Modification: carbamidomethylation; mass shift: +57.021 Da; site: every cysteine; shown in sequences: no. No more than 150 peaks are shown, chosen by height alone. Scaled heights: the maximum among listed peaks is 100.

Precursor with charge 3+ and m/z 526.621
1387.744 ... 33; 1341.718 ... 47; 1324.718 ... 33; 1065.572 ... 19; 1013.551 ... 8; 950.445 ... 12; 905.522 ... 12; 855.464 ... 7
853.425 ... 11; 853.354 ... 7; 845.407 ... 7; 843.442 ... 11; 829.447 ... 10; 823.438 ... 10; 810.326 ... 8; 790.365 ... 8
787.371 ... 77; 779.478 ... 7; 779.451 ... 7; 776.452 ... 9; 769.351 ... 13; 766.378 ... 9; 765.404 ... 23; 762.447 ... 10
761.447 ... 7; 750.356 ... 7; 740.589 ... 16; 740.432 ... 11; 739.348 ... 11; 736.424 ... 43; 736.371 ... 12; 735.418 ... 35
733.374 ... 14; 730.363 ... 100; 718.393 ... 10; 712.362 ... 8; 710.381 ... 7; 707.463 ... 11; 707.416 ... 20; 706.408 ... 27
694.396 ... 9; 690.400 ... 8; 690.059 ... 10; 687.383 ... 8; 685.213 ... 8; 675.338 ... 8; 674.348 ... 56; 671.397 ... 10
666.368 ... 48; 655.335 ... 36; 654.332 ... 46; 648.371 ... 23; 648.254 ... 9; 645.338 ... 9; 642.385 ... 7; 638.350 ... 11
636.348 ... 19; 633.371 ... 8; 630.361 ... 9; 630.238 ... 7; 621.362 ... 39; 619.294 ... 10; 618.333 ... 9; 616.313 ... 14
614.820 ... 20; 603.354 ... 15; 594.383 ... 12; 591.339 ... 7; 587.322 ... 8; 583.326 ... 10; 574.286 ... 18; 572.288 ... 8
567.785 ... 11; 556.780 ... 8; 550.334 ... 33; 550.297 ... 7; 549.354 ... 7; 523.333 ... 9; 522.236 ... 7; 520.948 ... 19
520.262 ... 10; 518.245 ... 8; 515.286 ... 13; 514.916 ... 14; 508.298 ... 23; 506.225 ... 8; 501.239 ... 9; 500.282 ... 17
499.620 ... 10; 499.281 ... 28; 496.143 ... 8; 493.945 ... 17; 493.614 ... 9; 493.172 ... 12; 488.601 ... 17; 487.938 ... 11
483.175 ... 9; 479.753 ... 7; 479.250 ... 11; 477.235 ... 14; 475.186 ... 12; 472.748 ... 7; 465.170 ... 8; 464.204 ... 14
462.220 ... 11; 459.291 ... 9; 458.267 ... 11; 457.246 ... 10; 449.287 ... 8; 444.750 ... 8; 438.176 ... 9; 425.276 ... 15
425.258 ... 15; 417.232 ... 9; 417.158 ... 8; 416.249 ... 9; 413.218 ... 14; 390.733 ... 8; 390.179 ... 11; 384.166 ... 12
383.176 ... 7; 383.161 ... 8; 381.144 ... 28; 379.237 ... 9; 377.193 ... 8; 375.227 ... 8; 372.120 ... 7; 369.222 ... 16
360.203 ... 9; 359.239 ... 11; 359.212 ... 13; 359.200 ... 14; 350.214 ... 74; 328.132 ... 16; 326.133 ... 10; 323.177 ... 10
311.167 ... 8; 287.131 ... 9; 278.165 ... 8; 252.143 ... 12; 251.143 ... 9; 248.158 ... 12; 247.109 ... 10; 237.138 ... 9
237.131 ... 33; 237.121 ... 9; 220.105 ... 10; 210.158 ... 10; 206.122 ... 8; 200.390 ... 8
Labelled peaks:
y3 +LHR	425.26
y4 +M[Oxidation]	572.29
y6 +GT	730.36
y7 +L	843.44
y8++ +N	479.25
y11++ +VTA	614.82
y12 +L	1341.72
b2 +VH	237.14
b3 +L	350.21
b4 +V	449.29
b5 +T	550.33
b6 +A	621.36
b7 +N	735.42
b9 +LG	905.52
y4-CH4SO	508.30
y6-CH4SO	666.37
y6-H2O	712.36
y7-CH4SO	779.45
y7-H2O++	413.22
y10-CH4SO	1065.57
y10-NH3++	556.78
y12-NH3	1324.72
b6-H2O	603.35
b7-NH3	718.39
b7-H2O++	359.20
b9-NH3++	444.75
a7	707.42
parent-NH3+++	520.95
internal TAN	287.13
y8++ iso1	479.75
Top hit: VHLVTANLGTM[Oxidation]LHR (0.99)
Mods: oxidation on M11
Chemical formula: C68H116N22O19S
Calculated monoisotopic mass: 1576.8508 Da
Matched intensity: 31%
Bonds covered: 10 of 13
Taxon: Caulobacter vibrioides
Precursor neutral mass: 1576.841 Da

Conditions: Biological source: Caulobacter vibrioides NA1000. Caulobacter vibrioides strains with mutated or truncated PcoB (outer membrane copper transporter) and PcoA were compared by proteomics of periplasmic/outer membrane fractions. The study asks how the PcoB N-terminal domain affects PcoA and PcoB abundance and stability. Sample conditions: strain: NA1000; medium: PYE. Cleavage enzyme: trypsin. Instrument: timsTOF Pro.